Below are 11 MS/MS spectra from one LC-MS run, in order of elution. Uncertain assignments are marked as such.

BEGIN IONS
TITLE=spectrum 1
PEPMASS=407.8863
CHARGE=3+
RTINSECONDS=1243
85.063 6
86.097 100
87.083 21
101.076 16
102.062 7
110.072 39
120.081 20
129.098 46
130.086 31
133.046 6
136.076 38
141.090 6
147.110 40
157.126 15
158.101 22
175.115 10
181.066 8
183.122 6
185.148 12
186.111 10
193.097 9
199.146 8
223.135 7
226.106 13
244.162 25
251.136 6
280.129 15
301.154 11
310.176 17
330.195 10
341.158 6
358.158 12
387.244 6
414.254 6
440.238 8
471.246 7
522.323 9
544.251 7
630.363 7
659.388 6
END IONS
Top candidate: QNVGYHIVYK with an M+1 precursor, medium
What each peak is:
310.18	y2 +YK
522.32	y4 +IV
659.39	y5 +H
330.20	y5++
440.24	y7++ +GY
130.09	y1-NH3
544.25	b5-H2O
341.16	b6-H2O++
86.10	imm. L/I
110.07	imm. H
136.08	imm. Y

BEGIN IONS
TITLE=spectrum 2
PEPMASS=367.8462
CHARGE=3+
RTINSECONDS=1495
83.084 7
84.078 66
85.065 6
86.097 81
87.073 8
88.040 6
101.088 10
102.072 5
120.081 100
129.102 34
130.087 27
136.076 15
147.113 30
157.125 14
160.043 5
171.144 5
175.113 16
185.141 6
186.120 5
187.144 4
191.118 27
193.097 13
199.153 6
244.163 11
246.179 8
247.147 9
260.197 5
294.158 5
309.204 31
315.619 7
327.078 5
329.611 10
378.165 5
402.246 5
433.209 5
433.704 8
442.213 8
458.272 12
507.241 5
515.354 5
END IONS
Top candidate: AFGGGTEVVVK, carrying a calcium ion in place of two protons (+37.947 Da) at an undetermined site, low
What each peak is:
147.11	y1 +K
246.18	y2 +V
442.21	y9++
129.10	y1-H2O
130.09	y1-NH3
433.21	y9-H2O++
433.70	y9-NH3++
507.24	y10-NH3++
191.12	a2
120.08	imm. F

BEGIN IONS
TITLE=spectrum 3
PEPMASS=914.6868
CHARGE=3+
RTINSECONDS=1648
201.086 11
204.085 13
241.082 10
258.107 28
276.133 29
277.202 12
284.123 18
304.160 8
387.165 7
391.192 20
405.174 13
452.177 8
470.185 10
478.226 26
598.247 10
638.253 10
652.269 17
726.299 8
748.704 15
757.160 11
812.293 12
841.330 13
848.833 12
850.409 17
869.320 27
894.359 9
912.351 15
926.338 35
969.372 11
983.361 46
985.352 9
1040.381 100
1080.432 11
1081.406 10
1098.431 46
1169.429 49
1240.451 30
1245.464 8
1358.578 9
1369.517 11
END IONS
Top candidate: GPEGEQQDAGEFQEAEGGGGC(cam)C(pam)SSER, fairly high
Precursor error: -6.6 ppm; Matched intensity: 84%
What each peak is:
304.16	y2 +ER
391.19	y3 +S
478.23	y4 +S
652.27	y5 +C(pam)
812.29	y6 +C(cam)
869.32	y7 +G
926.34	y8 +G
983.36	y9 +G
1040.38	y10 +G
1169.43	y11 +E
1240.45	y12 +A
1369.52	y13 +E
284.12	b3 +GPE
470.19	b5 +GE
598.25	b6 +Q
726.30	b7 +Q
841.33	b8 +D
912.35	b9 +A
969.37	b10 +G
1098.43	b11 +E
452.18	b5-H2O
894.36	b9-H2O
1080.43	b11-H2O
1081.41	b11-NH3
201.09	int. EA
258.11	int. EQ
276.13	int. FQ
387.17	int. EFQ-H2O
405.17	int. EFQ

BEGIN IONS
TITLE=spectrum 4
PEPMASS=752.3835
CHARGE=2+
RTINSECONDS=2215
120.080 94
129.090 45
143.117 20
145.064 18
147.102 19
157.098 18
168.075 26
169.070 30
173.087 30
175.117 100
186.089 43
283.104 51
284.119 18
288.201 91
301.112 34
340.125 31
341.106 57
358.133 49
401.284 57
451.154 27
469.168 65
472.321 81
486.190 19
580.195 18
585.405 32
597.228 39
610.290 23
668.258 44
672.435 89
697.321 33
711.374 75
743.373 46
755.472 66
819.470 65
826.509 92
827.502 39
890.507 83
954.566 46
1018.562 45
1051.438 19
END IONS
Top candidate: QGN(deam)GQQAM(ox)SLAILR, high
Precursor error: +0.9 ppm; Matched intensity: 72%
What each peak is:
175.12	y1 +R
288.20	y2 +L
401.28	y3 +I
472.32	y4 +A
585.41	y5 +L
672.44	y6 +S
819.47	y7 +M(ox)
890.51	y8 +A
1018.56	y9 +Q
186.09	b2 +QG
301.11	b3 +N(deam)
358.13	b4 +G
486.19	b5 +Q
755.47	y7-CH4SO
826.51	y8-CH4SO
954.57	y9-CH4SO
168.08	b2-H2O
283.10	b3-H2O
340.13	b4-H2O
341.11	b4-NH3
469.17	b5-NH3
597.23	b6-NH3
668.26	b7-NH3
743.37	prec-H2O++

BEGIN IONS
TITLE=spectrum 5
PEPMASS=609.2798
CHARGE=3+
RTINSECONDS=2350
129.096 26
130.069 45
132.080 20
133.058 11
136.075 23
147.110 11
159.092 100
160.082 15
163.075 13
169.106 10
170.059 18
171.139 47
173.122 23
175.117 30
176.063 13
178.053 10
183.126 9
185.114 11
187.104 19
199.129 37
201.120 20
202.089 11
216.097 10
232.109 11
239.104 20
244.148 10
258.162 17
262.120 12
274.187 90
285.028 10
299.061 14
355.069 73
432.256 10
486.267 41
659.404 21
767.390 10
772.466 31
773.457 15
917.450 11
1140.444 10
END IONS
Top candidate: VTC(cam)VVVDVSEDDPDVR + a sodium ion in place of a proton (+21.982 Da) (site open), low
What each peak is:
175.12	y1 +R
274.19	y2 +V
486.27	y4 +PD
201.12	b2 +VT

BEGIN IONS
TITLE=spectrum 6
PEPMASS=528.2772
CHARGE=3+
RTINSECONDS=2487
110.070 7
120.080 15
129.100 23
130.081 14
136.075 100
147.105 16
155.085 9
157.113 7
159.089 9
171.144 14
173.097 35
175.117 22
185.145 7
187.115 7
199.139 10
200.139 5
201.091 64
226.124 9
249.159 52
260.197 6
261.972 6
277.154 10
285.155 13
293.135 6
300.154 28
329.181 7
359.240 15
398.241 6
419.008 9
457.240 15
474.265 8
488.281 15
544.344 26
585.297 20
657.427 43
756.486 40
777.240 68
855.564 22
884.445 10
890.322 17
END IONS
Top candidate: N(-nh3)KLNDLEDALQQAK, very low; alternatively NKLN(-nh3)DLEDALQQAK, very low
What each peak is, taking the likeliest candidate:
474.27	y4
200.14	y2-H2O
329.18	y3-NH3
457.24	y4-NH3
884.45	y8-H2O

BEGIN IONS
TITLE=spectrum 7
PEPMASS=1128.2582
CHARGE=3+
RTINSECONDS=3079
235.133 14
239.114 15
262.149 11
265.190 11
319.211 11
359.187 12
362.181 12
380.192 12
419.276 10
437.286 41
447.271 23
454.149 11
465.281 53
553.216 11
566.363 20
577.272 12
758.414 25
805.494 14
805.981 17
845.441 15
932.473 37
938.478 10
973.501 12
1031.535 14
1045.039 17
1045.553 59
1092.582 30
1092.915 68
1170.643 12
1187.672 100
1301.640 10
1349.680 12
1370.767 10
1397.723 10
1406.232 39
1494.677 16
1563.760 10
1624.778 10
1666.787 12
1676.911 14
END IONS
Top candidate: unassigned

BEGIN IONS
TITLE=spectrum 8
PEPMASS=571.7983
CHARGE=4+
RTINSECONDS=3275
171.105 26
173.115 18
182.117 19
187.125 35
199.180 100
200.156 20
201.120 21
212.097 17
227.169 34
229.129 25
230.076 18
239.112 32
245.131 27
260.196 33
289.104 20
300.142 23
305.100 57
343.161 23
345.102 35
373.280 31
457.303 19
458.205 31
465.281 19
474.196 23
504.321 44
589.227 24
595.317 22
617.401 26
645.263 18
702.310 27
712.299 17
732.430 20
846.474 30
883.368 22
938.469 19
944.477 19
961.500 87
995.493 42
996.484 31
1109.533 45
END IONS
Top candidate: IITHPNFN(deam)GNTLDNDIMLIK, fairly high; alternatively IITHPN(deam)FNGNTLDNDIMLIK, very low
Precursor error: +3.1 ppm; Matched intensity: 58%
What each peak is, taking the likeliest candidate:
260.20	y2 +IK
373.28	y3 +L
504.32	y4 +M
617.40	y5 +I
732.43	y6 +D
846.47	y7 +N
961.50	y8 +D
465.28	b4
938.47	b8
995.49	b9 +G
1109.53	b10 +N
944.48	y8-NH3
199.18	a2
230.08	int. DN
239.11	int. TH
245.13	int. IM
343.16	int. LDN
345.10	int. DND
474.20	int. PNFN(deam)
645.26	int. PNFN(deam)GN

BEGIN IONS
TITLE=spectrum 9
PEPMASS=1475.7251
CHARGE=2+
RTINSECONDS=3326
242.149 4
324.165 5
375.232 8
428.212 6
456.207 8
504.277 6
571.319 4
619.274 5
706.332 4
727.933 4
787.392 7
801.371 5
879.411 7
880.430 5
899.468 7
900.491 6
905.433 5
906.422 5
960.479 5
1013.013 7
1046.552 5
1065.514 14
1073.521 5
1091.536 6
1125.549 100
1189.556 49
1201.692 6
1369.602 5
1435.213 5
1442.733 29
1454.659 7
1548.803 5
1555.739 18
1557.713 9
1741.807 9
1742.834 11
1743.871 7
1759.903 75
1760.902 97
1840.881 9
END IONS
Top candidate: LQLEYVDVVFAN(deam)RPDPNTPM(ox)EETVR with an M+1 precursor, low; alternatively LQLEYVDVVFANRPDPNTPM(ox)EETVR with an M+2 precursor, very low
What each peak is, taking the likeliest candidate:
375.23	y3 +TVR
504.28	y4 +E
1189.56	y10
1557.71	y13 +RPD
242.15	b2 +LQ
1548.80	b13
1760.90	b15 +PD
1125.55	y10-CH4SO
1743.87	b15-NH3
1840.88	b16-NH3

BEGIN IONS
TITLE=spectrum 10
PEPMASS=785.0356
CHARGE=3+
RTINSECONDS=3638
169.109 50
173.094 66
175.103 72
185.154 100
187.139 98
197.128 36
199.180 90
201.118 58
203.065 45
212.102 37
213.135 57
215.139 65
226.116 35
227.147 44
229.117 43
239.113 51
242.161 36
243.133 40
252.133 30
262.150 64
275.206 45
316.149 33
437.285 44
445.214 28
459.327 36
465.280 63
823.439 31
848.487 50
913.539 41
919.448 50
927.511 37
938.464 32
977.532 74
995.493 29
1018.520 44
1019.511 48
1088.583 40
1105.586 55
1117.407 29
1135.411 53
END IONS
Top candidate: SDLEMQYETLQEELM(ox)ALKK, carrying a potassium ion in place of a proton (+37.956 Da) at an undetermined site, low
What each peak is:
275.21	y2 +KK
459.33	y4 +AL
848.49	y7 +ELM(ox)
977.53	y8 +E
1105.59	y9 +Q
203.07	b2 +SD
316.15	b3 +L

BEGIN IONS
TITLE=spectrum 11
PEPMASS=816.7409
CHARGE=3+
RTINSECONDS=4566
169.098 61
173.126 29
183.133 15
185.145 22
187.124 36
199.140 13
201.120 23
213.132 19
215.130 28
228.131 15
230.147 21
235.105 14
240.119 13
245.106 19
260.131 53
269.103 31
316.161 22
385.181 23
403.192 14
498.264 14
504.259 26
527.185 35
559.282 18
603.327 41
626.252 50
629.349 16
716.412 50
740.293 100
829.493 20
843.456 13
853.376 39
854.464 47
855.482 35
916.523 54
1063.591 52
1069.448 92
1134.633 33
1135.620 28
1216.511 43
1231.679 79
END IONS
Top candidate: HMEEVNLTDFPAFSIIVDELK with an M+1 precursor, high
Matched intensity: 64%
What each peak is:
504.26	y4
603.33	y5 +V
716.41	y6 +I
829.49	y7 +I
916.52	y8 +S
1063.59	y9 +F
1134.63	y10 +A
1231.68	y11 +P
269.10	b2 +HM
527.19	b4 +EE
626.25	b5 +V
740.29	b6 +N
853.38	b7 +L
1069.45	b9 +TD
1216.51	b10 +F
173.13	int. SI-CO
201.12	int. SI
228.13	int. NL
235.11	int. FS
316.16	int. FPA
403.19	int. PAFS

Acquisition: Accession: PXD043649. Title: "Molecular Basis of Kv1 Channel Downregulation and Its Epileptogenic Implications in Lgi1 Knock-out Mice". The biological source of the sample is Mus musculus. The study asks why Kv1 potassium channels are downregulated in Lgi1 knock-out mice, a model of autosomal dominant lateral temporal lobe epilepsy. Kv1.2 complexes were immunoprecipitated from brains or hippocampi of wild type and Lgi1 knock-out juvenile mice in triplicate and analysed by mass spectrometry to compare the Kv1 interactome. The sample: extract: anti-Kv1.2 immunoprecipitate (CHAPS-solubilised). Proteins were proteolysed with trypsin. Instrument of acquisition: Q Exactive.